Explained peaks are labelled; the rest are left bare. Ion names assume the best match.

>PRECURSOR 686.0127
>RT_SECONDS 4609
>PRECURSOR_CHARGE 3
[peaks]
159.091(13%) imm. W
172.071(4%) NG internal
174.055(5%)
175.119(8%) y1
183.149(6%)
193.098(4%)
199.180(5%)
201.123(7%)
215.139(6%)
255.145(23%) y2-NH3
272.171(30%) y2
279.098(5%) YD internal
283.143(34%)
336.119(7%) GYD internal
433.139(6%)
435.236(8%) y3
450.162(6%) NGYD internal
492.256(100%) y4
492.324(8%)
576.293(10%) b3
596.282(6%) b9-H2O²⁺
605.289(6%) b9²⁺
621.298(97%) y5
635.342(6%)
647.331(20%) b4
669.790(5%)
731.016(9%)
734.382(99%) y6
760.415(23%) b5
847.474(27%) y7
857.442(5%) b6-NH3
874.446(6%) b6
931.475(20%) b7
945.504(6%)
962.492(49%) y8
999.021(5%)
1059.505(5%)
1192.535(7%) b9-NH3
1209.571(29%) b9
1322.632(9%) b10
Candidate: K[GG]FWALNGYDILEGYPR - 99%
Elemental formula: C97H138N24O26; Monoisotopic mass: 2055.0214 Da; Intensity explained: 84%; Bond coverage: 13 of 15; Protein's organism: Mus musculus; Observed mass: 2055.016 Da; Stretches of unproven order: K1-W3

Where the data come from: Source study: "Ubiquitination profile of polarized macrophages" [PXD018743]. In terms of species, the sample is from Mus musculus. Sample conditions: material: macrophages; treatment: interleukin-4; extract: K-ε-GG ubiquitin remnant peptide enrichment. The protein sample was treated with trypsin for digestion. The fragmentation method was HCD, and the measurements were made on Q Exactive.